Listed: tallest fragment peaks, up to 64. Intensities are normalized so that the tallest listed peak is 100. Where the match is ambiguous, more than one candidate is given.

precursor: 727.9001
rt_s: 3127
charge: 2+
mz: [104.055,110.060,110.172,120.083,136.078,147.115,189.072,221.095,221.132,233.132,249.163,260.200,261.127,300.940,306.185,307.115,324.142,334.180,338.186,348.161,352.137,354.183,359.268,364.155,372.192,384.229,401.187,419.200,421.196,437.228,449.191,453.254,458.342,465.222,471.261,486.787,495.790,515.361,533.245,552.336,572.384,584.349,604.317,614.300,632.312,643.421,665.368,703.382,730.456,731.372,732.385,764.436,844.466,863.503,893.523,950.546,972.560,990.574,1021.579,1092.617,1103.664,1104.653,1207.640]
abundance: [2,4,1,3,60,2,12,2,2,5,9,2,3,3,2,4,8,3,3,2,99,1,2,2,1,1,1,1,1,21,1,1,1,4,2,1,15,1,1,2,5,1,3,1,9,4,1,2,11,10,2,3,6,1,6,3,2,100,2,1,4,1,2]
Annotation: 104.06 -> immonium M; 136.08 -> immonium Y; 147.12 -> y1; 189.07 -> b2; 221.10 -> int. GY; 233.13 -> int. PY-28; 260.20 -> y2; 261.13 -> int. PY; 324.14 -> a3; 334.18 -> int. GYI; 348.16 -> int. PYS; 352.14 -> b3; 359.27 -> y3; 419.20 -> int. PYSA; 437.23 -> a4; 458.34 -> y4; 465.22 -> b4; 486.79 -> y10-18^2+; 495.79 -> y10^2+; 515.36 -> y5; 533.25 -> int. PYSAGG; 552.34 -> y11^2+; 572.38 -> y6; 643.42 -> y7; 730.46 -> y8; 893.52 -> y9; 972.56 -> y10-18; 990.57 -> y10; 1103.66 -> y11
Candidate sequences:
1. MGYIPYSAGGVVIK (0.99)
Monoisotopic mass: 1453.7639 Da; Mass error: +14.9 ppm; Backbone bonds with an ion: 12 of 13; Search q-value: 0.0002; Order not shown by the fragments: M1-G2
Probable second peptide in the scan: FTDAASVVIVDYR, 2+, precursor 728.39. Ions: 338.19 -> y2; 364.16 -> b3; 665.37 -> y5; 764.44 -> y6; 950.55 -> y8; 1021.58 -> y9; 1092.62 -> y10; 1207.64 -> y11

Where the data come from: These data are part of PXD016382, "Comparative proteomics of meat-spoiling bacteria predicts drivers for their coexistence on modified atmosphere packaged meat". Sample conditions: material: bacterial cells; medium: meat simulation medium; time: exponential growth phase. Proteolytic enzyme: trypsin. Instrument: Q Exactive HF-X; fragmentation: HCD.